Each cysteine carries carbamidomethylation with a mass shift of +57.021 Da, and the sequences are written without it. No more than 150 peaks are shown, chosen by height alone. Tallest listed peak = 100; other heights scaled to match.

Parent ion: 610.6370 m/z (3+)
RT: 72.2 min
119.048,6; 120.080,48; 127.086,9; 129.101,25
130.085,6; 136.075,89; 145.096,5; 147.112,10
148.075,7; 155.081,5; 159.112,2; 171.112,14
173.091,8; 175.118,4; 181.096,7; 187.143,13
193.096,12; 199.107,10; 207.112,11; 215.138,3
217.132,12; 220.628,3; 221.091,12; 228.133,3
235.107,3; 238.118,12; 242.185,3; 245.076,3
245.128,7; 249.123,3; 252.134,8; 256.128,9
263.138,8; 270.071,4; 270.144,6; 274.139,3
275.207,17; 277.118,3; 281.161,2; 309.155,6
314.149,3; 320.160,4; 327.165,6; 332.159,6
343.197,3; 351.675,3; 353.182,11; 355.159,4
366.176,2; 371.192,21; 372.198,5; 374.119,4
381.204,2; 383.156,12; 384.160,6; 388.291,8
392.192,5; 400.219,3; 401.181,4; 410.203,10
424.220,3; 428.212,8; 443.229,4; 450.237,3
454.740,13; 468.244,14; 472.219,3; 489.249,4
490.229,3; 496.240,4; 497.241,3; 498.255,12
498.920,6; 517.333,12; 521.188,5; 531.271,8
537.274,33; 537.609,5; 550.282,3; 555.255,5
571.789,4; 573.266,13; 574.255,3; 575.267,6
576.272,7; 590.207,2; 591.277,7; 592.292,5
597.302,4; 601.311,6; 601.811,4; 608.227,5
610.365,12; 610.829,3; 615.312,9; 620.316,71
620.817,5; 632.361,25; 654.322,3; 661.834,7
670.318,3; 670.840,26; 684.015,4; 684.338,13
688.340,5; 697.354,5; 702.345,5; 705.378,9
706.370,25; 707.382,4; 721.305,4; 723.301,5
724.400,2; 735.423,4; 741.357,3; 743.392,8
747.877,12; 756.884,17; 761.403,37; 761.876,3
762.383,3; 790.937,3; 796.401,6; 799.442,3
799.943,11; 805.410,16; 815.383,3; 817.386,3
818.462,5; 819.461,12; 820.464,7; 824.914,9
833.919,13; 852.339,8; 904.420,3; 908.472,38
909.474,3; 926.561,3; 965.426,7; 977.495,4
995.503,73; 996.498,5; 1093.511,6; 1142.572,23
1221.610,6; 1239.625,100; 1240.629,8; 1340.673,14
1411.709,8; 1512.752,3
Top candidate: YGPTATPFSFEDEIKK [almost certain]
Formula: C85H124N18O27
Theoretical neutral mass: 1828.8883 Da
Precursor error: +0.5 ppm
Source protein: Glutathione peroxidase (KIW84_032241, A0A9D5B1M3)
Fragment annotation:
120.080	immonium F
127.086	internal GP-CO
129.101	y(1)-H2O
130.085	y(1)-NH3
136.075	immonium Y
145.096	internal TA-CO
147.112	y(1)
155.081	internal GP
171.112	internal PT-CO
173.091	internal TA
181.096	internal PT-H2O
193.096	a(2)
199.107	internal PT
207.112	internal FS-CO
217.132	internal PF-CO
221.091	b(2)
235.107	internal FS
238.118	internal GPT-H2O
242.185	internal IK
245.076	internal ED
245.128	internal PF
249.123	internal FE-CO
252.134	internal PTA-H2O
256.128	internal GPT
270.144	internal PTA
274.139	internal TAT
275.207	y(2)
277.118	internal FE
314.149	internal PFS-H2O
327.165	internal GPTA
332.159	internal PFS
371.192	internal PTAT
372.198	internal PTAT iso1
374.119	internal EDE
381.204	y(6) 2+
388.291	y(3)
401.181	b(4)-H2O
454.740	y(7) 2+
468.244	internal PTATP
472.219	b(5)-H2O
489.249	y(8)-H2O 2+
490.229	b(5)
498.255	y(8) 2+
517.333	y(4)
521.188	internal FEDE
537.274	y(14) 3+
537.609	y(14) 3+ iso1
571.789	y(9) 2+
573.266	b(6)-H2O
591.277	b(6)
615.312	internal PTATPF
620.316	y(10) 2+
620.817	y(10) 2+ iso1
632.361	y(5)
661.834	y(11)-H2O 2+
670.318	b(7)-H2O
670.840	y(11) 2+
697.354	y(12)-H2O 2+
723.301	internal PFSFED
743.392	y(6)-H2O
747.877	y(13)-H2O 2+
756.884	y(13) 2+
761.403	y(6)
796.401	y(14)-H2O 2+
805.410	y(14) 2+
817.386	b(8)-H2O
824.914	y(15)-H2O 2+
833.919	y(15) 2+
904.420	b(9)-H2O
908.472	y(7)
909.474	y(7) iso1
977.495	y(8)-H2O
995.503	y(8)
996.498	y(8) iso1
1142.572	y(9)
1221.610	y(10)-H2O
1239.625	y(10)
1240.629	y(10) iso1
1340.673	y(11)
1411.709	y(12)
1512.752	y(13)

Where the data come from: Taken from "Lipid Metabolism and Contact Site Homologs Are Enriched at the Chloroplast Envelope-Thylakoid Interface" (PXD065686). The material is from Lathyrus oleraceus. Sample conditions: material: chloroplast membrane fraction; extract: sucrose gradient membrane fraction, in-gel tryptic digest. Digested with trypsin. The instrument was Orbitrap Eclipse.